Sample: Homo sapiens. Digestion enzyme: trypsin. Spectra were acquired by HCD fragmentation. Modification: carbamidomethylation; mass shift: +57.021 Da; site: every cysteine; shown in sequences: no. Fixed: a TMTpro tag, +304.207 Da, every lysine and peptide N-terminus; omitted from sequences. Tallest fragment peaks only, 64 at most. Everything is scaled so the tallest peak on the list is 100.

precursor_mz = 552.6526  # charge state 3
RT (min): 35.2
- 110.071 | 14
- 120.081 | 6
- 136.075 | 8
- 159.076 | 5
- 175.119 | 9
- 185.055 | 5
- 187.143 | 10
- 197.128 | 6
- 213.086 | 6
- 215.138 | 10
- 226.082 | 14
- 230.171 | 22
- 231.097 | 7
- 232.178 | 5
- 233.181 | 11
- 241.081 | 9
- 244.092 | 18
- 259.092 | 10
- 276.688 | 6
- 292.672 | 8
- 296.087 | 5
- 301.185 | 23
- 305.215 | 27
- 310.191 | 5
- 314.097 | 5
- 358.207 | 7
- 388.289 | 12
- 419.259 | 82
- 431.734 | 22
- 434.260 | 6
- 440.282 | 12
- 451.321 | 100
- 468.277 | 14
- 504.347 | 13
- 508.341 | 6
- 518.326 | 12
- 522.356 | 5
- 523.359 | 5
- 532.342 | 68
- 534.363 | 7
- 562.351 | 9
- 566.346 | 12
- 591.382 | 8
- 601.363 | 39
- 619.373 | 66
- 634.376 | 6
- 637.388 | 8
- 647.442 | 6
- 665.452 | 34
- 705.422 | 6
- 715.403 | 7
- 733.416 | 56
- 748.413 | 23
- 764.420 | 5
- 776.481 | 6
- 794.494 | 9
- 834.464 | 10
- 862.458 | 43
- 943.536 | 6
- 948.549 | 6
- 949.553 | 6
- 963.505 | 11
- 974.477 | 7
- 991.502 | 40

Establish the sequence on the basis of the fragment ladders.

The 3+ precursor at m/z 552.6526 corresponds to a neutral mass of 1654.936 Da.

Reading from the C-terminal end, the y series starts at water plus a proton (19.018):
y1 451.321: +432.303 = K(+304.21)
y3 665.452: +214.131 = possibly L/I + T (order not shown)
y4 794.494: +129.042 = E
Last y ion to MH+: 861.45 = a gap (residues unknown)

Reading the b ions from the N-terminus, with a proton (1.007) as the start:
b1 419.259: +418.252 = N with the terminal +304.21
b2 532.342: +113.083 = L/I
b3 619.373: +87.031 = S
b4 733.416: +114.043 = N
b5 862.458: +129.042 = E
b6 991.502: +129.044 = E
Taking water and the last b ion from MH+ leaves 646.43 = a gap (residues unknown)

These steps get as far as NLSNEE[214.131]K, leaving the gaps open. I and L are not distinguished.

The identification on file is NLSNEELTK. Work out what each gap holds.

Gap 214.131 -> LT (214.132)
Total: 1654.939 Da calculated, 1654.936 Da from the precursor.

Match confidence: very strong, 99%
Ions assigned:
y1+	451.32
y2++	276.69
y3+	665.45
y4+	794.49
b1+	419.26
b2+	532.34
b3+	619.37
b4+	733.42
b5+	862.46
b6+	991.50
y2-H2O+	534.36
y3-H2O+	647.44
y4-H2O+	776.48
b3-H2O+	601.36
b4-H2O+	715.40
b6-NH3+	974.48
a2+	504.35
a3+	591.38
a4+	705.42
a5+	834.46
a6+	963.51
internal LT-CO	187.14
internal LT-H2O	197.13
internal LT	215.14
internal NE-H2O	226.08
internal EE-CO	231.10
internal EE-H2O	241.08
internal NE	244.09
internal EE	259.09
intact tag	305.22